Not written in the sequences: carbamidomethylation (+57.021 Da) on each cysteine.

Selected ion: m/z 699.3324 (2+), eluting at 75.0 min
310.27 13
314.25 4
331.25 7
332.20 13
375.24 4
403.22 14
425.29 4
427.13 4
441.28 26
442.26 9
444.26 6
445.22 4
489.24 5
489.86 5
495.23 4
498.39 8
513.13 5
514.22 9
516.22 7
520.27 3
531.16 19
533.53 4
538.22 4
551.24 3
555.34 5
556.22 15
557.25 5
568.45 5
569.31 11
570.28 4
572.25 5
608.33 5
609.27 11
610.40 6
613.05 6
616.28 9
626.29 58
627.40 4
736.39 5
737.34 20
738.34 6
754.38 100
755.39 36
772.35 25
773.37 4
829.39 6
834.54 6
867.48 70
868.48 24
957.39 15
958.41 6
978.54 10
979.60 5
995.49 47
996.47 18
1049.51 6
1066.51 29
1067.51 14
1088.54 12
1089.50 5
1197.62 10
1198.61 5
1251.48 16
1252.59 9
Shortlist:
#1 AEMAQLQGQMYK (50%)
#2 AEMAQIQGQMYK (50%)
Precursor neutral mass: 1396.650 Da
Matched peaks, taking the likeliest candidate: 310.27: y2 | 314.25: b3-H2O | 332.20: b3 | 375.24: a4 | 403.22: b4 | 441.28: y3 | 442.26: y3+i | 498.39: y8(2+) | 514.22: b5-NH3 | 531.16: b5 | 551.24: y4-H2O | 569.31: y4 | 570.28: y4+i | 608.33: y5-H2O | 609.27: y5-NH3 | 626.29: y5 | 736.39: y6-H2O | 737.34: y6-NH3 | 738.34: y6-NH3+i | 754.38: y6 | 755.39: y6+i | 772.35: b7 | 773.37: b7+i | 829.39: b8 | 867.48: y7 | 868.48: y7+i | 957.39: b9 | 958.41: b9+i | 978.54: y8-NH3 | 979.60: y8-NH3+i | 995.49: y8 | 996.47: y8+i | 1049.51: y9-NH3 | 1066.51: y9 | 1067.51: y9+i | 1088.54: b10 | 1089.50: b10+i | 1197.62: y10 | 1198.61: y10+i | 1251.48: b11 | 1252.59: b11+i

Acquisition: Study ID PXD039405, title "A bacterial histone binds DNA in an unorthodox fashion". Experimental condition: organism: Bdellovibrio bacteriovorus; material: cells; extract: sucrose gradient top fraction (soluble cytosolic proteins); method: LTQ Orbitrap Velos, CID, 120 min stepped gradient. Peptides were generated by digestion with trypsin. Precursor fragmentation: CID. Fragment masses are of low resolution, good to about 0.5 m/z.